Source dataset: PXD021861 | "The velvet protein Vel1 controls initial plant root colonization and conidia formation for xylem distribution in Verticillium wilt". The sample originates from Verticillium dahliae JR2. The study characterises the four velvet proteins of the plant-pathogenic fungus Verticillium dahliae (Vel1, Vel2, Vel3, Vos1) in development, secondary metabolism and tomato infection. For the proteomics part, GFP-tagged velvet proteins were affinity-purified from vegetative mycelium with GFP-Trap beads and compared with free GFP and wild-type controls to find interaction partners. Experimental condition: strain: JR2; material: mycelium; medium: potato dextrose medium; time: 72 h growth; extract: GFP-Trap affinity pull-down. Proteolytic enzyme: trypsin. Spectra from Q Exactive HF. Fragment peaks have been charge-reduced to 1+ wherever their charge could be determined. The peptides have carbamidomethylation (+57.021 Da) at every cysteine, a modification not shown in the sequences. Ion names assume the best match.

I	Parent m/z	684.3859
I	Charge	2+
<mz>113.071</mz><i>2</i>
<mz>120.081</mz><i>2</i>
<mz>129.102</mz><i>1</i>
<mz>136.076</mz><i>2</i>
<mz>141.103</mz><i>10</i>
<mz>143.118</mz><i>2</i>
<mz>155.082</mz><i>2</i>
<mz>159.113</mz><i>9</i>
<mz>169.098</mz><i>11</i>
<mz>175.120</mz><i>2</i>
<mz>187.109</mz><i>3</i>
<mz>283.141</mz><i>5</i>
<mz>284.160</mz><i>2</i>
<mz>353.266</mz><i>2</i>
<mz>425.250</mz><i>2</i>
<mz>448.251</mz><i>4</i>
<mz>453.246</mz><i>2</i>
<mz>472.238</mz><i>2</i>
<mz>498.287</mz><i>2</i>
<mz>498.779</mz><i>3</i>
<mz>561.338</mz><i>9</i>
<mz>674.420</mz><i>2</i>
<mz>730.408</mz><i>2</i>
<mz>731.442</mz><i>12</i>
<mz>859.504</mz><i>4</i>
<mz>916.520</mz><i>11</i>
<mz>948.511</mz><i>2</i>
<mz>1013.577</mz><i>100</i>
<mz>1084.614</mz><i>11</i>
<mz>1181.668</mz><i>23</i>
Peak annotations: 175.12 (y1 +R) | 448.25 (y4 +TTA) | 561.34 (y5 +L) | 674.42 (y6 +I) | 731.44 (y7 +G) | 859.50 (y8 +Q) | 916.52 (y9 +G) | 1013.58 (y10 +P) | 1084.61 (y11 +A) | 1181.67 (y12 +P) | 187.11 (b2 +SV) | 284.16 (b3 +P) | 498.29 (y10-H2O++) | 498.78 (y10-NH3++) | 169.10 (b2-H2O) | 159.11 (a2) | 155.08 (internal PG) | 283.14 (internal PGQ) | 453.25 (internal PGQGI)
Call: SVPAPGQGILTTAR
Probability: 99%
Monoisotopic mass: 1366.7569 Da; Error: +0.3 ppm; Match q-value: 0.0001; Order not fixed by the main ion series: S1-V2, T11-A13